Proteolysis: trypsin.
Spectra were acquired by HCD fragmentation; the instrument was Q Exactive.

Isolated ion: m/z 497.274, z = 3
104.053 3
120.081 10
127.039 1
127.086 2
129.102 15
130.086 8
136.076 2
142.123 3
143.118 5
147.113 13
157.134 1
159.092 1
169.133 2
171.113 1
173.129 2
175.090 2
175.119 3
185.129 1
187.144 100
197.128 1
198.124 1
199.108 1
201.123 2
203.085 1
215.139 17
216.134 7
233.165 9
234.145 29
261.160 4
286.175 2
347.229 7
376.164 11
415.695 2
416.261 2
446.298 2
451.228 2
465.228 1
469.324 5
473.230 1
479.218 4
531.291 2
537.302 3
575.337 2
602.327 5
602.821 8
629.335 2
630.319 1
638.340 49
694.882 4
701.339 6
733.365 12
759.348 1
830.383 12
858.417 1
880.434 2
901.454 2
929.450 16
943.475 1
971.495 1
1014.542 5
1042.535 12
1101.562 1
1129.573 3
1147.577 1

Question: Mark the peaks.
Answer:
y1	147.113
y2	234.145
y3	347.229
y4	446.298
y5	575.337
y9^2	537.302
y10^2	602.821
y11^2	638.340
y12^2	694.882
b2	215.139
b3	286.175
y1-H2O	129.102
y1-NH3	130.086
y2-H2O	216.134
y11-H2O^2	629.335
b2-H2O	197.128
a2	187.144
int LA-CO	157.134
int IS-CO	173.129
int AM-CO	175.090
int LA	185.129
int IS	201.123
int AM	203.085
int AMNR	473.230
imm M	104.053

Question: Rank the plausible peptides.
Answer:
  TLAMNRLDEVISK (secure, 99%)

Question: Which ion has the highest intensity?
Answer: m/z 187.144 is assigned as a2, that is, the first 2 residues (TL), charge 1+, minus CO.

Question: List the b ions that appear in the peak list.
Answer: b2 and b3.